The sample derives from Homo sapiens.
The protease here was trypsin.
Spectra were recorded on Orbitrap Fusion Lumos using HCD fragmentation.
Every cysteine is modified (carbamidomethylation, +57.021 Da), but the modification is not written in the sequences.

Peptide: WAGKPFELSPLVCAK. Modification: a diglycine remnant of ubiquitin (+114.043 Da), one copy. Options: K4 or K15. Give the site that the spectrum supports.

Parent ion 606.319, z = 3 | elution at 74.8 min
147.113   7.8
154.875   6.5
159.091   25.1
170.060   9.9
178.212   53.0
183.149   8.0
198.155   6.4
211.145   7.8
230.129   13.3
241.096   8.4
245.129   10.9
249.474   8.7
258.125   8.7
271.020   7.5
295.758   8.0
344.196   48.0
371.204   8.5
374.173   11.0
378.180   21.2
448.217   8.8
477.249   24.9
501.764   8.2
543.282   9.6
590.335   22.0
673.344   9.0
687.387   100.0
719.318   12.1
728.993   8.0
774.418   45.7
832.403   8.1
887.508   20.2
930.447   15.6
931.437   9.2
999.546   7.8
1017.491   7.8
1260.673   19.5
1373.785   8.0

y6²⁺ at 344.196, y6 at 687.387 and y7 at 774.418 can be explained by K4 but not by K15. Answer: K4 (WAGK[+114.0429]PFELSPLVCAK).

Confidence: secure
Identified fragments: 147.113 y1, 378.180 y3, 477.249 y4, 590.335 y5, 687.387 y6, 344.196 y6²⁺, 774.418 y7, 887.508 y8, 1260.673 y11, 258.125 b2, 930.447 b7, 230.129 a2, 183.149 int(PL-CO), 211.145 int(PL), 245.129 int(PF), 371.204 int(AGK[+114.0429]), 374.173 int(PFE), 159.091 Imm-W